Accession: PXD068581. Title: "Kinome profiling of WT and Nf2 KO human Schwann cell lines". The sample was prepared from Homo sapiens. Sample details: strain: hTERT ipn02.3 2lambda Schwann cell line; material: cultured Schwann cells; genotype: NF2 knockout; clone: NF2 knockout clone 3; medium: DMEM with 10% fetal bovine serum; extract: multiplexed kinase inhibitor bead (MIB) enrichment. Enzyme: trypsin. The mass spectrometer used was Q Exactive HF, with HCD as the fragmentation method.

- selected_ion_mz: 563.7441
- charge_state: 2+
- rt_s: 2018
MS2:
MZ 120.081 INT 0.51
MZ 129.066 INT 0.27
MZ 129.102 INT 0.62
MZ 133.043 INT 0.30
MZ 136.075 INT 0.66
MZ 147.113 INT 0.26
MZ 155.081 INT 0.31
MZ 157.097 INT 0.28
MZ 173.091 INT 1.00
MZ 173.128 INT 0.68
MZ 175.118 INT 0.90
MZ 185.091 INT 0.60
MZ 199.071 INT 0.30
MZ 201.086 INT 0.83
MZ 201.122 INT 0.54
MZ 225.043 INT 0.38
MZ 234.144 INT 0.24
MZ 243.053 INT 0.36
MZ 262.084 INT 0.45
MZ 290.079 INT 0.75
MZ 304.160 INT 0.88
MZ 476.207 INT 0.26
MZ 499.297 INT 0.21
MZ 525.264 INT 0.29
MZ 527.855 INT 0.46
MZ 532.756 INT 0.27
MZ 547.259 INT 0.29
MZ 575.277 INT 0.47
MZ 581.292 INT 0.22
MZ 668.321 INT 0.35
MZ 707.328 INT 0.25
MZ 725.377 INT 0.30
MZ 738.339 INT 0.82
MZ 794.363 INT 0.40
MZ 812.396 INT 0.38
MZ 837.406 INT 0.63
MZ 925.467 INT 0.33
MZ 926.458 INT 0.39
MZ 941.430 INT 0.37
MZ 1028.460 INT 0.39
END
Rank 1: C[+57.0215]EVYVGDER 99%
PTMs: carbamidomethylation on C1; Matched intensity: 34%; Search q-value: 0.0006; Specificity: one end was not made by the enzyme; Order not fixed by the main ion series: C1-E2, G6-D7
Fragment ions: 133.043: a(1); 136.075: imm Y; 175.118: y(1); 262.084: a(2); 290.079: b(2); 304.160: y(2); 476.207: y(4); 575.277: y(5); 738.339: y(6); 837.406: y(7)